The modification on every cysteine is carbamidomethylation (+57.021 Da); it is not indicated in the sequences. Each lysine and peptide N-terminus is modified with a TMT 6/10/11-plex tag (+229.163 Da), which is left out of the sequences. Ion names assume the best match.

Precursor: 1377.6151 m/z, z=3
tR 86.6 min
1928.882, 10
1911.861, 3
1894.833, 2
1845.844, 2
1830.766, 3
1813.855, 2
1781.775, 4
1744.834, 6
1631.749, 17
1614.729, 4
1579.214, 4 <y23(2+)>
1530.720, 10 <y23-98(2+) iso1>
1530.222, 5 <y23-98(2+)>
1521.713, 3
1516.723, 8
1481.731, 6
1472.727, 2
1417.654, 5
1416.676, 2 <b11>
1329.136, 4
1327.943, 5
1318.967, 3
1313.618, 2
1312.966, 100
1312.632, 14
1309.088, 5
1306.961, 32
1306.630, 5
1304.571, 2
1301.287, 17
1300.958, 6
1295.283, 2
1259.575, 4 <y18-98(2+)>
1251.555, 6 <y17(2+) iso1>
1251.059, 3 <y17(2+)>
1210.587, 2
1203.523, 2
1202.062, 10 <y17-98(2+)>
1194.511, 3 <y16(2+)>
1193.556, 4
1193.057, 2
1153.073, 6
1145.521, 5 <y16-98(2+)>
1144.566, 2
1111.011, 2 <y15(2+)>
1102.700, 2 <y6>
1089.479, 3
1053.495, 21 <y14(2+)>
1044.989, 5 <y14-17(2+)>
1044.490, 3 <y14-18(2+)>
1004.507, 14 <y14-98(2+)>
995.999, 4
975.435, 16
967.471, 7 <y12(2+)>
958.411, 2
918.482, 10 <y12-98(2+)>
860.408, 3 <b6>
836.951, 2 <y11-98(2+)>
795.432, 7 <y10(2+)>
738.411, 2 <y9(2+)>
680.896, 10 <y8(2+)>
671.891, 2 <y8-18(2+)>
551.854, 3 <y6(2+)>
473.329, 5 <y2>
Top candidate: NSSNNNNNNTIVDIS(+79.97)DGDYT(+79.97)NDEEGTNKPK
How sure: 0.99
Other contenders: -
Modifications: phosphorylation on S15 and phosphorylation on T20 | Elemental formula: C154[13C]12H265N44[15N]3O71P2 | Share of listed intensity explained: 32% | Bonds covered: 13 of 29 | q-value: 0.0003 | From protein: Putative amino acid transporter AAT1 (AAT1, C6KTD0) | Protein's organism: Plasmodium falciparum | Precursor neutral mass: 4129.823 Da | Stretches of unproven order: N1-N6, N8-I11, V12-D13, G17-D18, Y19-T20, G25-K28, P29-K30

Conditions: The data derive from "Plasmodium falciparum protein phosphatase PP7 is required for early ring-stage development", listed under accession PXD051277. Sample from Plasmodium falciparum 3D7. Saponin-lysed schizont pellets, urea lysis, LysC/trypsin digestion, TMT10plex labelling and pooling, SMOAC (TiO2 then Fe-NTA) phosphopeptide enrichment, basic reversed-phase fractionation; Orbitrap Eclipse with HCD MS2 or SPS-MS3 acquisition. The peptides result from digestion with trypsin. Spectra from Orbitrap Eclipse, fragmentation method CID.